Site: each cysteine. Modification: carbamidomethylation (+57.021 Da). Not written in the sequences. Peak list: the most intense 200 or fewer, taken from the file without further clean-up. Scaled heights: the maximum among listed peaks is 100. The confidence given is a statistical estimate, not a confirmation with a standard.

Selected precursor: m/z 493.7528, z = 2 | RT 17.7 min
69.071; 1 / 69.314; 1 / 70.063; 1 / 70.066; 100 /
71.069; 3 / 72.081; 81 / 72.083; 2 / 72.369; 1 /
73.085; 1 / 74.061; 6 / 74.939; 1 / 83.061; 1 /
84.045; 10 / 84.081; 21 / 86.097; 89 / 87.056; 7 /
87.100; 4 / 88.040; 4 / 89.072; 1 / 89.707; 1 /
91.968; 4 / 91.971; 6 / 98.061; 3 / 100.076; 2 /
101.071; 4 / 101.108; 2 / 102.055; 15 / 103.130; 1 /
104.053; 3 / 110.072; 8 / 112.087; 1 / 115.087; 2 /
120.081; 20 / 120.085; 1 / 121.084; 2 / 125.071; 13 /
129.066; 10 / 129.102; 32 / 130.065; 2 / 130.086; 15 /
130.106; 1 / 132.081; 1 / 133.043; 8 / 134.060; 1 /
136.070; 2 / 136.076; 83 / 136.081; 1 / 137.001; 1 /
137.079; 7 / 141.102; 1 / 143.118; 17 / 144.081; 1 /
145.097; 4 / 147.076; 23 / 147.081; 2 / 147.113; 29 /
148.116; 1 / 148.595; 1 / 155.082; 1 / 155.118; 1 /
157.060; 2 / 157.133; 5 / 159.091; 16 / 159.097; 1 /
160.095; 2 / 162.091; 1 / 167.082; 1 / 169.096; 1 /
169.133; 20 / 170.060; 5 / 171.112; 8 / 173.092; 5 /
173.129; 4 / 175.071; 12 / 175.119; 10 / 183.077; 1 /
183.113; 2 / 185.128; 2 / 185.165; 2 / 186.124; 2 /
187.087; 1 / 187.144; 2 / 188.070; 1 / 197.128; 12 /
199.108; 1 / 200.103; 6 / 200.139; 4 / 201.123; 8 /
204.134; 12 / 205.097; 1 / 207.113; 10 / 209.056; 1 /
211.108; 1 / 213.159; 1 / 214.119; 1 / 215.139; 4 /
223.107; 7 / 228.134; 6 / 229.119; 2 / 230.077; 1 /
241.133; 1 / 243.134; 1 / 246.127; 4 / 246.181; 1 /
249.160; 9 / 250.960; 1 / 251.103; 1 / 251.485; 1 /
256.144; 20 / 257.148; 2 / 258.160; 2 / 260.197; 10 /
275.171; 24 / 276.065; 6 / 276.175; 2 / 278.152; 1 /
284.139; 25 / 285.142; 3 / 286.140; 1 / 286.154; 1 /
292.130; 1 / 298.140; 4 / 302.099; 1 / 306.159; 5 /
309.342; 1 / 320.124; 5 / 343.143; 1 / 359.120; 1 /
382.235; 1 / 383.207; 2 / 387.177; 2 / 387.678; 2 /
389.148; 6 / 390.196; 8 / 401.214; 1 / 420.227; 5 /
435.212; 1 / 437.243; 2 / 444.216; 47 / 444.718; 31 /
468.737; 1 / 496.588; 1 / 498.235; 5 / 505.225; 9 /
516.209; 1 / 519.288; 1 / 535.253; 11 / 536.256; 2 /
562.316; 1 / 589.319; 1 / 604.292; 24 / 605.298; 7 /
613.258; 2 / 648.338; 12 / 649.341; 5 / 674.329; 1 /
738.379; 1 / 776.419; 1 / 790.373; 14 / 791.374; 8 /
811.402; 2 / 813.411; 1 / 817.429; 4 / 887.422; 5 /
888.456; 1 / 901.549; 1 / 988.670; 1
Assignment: VPWVDDAGK, 99%
PTMs: none; Molecular formula: C45H67N11O14; Theoretical neutral mass: 985.4869 Da; Precursor mass error: +4.2 ppm; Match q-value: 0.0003
What each peak is: 147.113 -> y1; 204.134 -> y2; 275.171 -> y3; 390.196 -> y4; 505.225 -> y5; 604.292 -> y6; 790.373 -> y7; 887.422 -> y8; 444.216 -> y8(2+); 197.128 -> b2; 383.207 -> b3; 129.102 -> y1-H2O; 130.086 -> y1-NH3; 186.124 -> y2-H2O; 187.087 -> y4-NH3(2+); 387.177 -> y7-NH3(2+); 435.212 -> y8-H2O(2+); 169.133 -> a2; 302.099 -> int. DDA; 359.120 -> int. DDAG; 498.235 -> int. PWVD; 516.209 -> int. WVDD; 613.258 -> int. PWVDD; 70.066 -> imm P; 72.081 -> imm V; 84.081 -> imm K-NH3; 88.040 -> imm D; 101.108 -> imm K; 159.091 -> imm W; 71.069 -> imm P+i; 73.085 -> imm V+i; 130.106 -> y1-H2O+i; 148.116 -> y1+i; 160.095 -> imm W+i; 276.175 -> y3+i; 387.678 -> y7-NH3(2+)+i; 444.718 -> y8(2+)+i; 605.298 -> y6+i; 791.374 -> y7+i

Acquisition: Proteins were cut into peptides with trypsin. Instrument = Q Exactive; fragmentation = HCD.